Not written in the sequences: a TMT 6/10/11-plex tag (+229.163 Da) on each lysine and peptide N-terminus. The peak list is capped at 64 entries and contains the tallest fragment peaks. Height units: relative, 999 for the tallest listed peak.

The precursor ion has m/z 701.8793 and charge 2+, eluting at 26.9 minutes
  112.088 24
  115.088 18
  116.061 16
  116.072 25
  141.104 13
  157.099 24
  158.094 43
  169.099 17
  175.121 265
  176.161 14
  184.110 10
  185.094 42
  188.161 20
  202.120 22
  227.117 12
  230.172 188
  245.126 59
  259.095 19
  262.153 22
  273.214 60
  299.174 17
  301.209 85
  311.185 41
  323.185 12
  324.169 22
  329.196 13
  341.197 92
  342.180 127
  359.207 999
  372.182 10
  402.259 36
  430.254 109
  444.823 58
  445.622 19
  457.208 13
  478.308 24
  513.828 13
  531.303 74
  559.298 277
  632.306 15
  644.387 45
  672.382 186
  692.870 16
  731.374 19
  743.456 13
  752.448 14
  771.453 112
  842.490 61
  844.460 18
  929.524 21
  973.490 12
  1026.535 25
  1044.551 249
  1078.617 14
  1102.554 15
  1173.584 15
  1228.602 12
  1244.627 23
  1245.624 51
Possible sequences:
1. AEEIVASDPSR: 99%
PTMs: only the fixed ones
Calculated mass: 1401.7303 Da
Precursor error: +9.8 ppm
Explained intensity: 86%
Cleavages seen: 10 of 10
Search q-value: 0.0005
Observed mass: 1401.744 Da
Fragment ions: y3+ = 359.207 | b3+ = 559.298 | y1+ = 175.121 | b8+ = 1044.551 | cleaved tag = 230.172 | b4+ = 672.382 | y3-NH3+ = 342.180 | b5+ = 771.453 | b2+ = 430.254 | y3-H2O+ = 341.197 | b1+ = 301.209 | a3+ = 531.303 | b6+ = 842.490 | a1+ = 273.214 | y2-NH3+ = 245.126 | a4+ = 644.387 | y1-NH3+ = 158.094 | int. PS = 185.094 | a2+ = 402.259 | b8-H2O+ = 1026.535 | immonium R-NH3 = 112.088 | int. PS-CO = 157.099 | y2+ = 262.153 | b7+ = 929.524 | y7+ = 731.374 | int. EE = 259.095 | y8+ = 844.460 | precursor-H2O++ = 692.870 | y10+ = 1102.554 | y6+ = 632.306 | a5+ = 743.456 | y4-NH3+ = 457.208 | int. EEI = 372.182

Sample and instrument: A single TMT-labelled proteomics run of an Erwinia sample, apparently testing acquisition settings (Top10 HCD, isolation width 2, stepped collision energy 45, 60 min gradient). Cleaved with trypsin. Dissociation method: HCD.